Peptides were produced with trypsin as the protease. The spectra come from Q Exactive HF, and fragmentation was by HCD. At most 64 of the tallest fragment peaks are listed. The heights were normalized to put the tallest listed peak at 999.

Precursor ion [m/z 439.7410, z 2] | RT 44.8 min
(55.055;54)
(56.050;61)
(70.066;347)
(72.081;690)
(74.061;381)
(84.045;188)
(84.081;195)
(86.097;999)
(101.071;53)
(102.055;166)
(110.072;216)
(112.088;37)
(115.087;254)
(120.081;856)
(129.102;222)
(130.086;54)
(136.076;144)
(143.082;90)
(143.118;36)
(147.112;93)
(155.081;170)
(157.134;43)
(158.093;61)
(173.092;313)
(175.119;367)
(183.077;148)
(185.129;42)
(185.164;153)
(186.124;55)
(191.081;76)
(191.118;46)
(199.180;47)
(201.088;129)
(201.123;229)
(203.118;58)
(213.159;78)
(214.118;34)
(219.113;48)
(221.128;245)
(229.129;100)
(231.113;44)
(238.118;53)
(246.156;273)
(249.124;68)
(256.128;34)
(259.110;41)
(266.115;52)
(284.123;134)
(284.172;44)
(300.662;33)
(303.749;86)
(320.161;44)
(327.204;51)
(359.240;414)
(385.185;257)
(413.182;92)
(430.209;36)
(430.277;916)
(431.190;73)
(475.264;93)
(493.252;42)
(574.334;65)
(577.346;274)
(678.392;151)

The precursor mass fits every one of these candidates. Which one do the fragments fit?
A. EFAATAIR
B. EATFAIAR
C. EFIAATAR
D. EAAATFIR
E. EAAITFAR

Which one? B, EATFAIAR. Compare the matched b and y ions: 2 for A, 7 for B, 2 for C, 3 for D and 4 for E.

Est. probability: 0.99
Peak identities: 74.061 (imm T), 84.045 (imm E-H2O), 86.097 (imm L/I), 102.055 (a1), 112.088 (imm R-NH3), 120.081 (imm F), 157.134 (AI-CO internal), 158.093 (y1-NH3), 173.092 (a2), 175.119 (y1), 183.077 (b2-H2O), 185.129 (AI internal), 191.118 (FA-CO internal), 201.088 (b2), 219.113 (FA internal), 221.128 (TF-CO internal), 229.129 (y2-NH3), 231.113 (TF-H2O internal), 246.156 (y2), 249.124 (TF internal), 284.123 (b3-H2O), 320.161 (ATF internal), 359.240 (y3), 430.277 (y4), 431.190 (b4-H2O), 577.346 (y5), 678.392 (y6)